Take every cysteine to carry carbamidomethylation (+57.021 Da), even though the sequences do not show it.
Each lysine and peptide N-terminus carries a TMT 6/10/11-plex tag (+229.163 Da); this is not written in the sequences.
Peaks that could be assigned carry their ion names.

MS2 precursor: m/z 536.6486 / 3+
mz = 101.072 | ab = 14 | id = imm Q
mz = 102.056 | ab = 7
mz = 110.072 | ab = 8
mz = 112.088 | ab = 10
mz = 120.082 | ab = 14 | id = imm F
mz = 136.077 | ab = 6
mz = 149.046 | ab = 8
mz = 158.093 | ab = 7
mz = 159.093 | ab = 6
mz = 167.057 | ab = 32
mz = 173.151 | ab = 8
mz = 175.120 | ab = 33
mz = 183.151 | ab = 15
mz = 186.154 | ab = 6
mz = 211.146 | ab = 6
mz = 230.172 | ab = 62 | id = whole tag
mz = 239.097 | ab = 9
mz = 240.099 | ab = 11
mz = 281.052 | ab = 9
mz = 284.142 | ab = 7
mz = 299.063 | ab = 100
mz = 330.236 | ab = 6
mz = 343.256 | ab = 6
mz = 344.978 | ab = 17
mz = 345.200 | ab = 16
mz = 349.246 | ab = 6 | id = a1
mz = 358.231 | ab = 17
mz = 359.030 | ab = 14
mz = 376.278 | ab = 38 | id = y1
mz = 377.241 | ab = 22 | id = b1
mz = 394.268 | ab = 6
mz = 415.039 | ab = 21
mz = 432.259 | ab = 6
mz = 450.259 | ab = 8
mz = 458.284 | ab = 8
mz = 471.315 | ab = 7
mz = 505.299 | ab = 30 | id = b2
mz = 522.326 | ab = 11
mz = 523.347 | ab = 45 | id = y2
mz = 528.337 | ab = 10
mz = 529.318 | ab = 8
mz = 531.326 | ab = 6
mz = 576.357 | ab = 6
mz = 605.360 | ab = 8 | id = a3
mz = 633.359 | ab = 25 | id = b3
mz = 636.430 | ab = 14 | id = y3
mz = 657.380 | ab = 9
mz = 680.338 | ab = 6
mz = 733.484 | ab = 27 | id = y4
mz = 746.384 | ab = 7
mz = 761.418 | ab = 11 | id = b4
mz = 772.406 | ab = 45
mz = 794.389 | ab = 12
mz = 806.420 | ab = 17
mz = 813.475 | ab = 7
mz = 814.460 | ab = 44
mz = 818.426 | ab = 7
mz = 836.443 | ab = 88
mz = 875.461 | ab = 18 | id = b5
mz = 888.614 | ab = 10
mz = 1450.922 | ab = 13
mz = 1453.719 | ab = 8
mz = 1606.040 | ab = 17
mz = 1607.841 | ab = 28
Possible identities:
1) FQQQNPLFK (confidence 0.99)
Formula: C70[13C]8H120N16[15N]2O18 | Intensity explained: 30% | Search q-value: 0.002 | Source protein: Small ribosomal subunit protein bS18 (rpsR, Q0K9E7) | Protein positions: 14-22 | Species: Cupriavidus necator | Observed mass: 1606.924 Da

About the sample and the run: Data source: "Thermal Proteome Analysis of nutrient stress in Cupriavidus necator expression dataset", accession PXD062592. Sample: Cupriavidus necator H16. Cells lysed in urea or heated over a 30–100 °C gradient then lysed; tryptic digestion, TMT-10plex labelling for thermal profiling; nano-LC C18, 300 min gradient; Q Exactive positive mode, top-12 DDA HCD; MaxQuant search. Conditions of this sample: strain: H16; material: cells. Digestion was done with trypsin. The mass spectrometer used for acquisition was Q Exactive. Where isotope peaks gave a fragment's charge, it was converted to its singly charged m/z.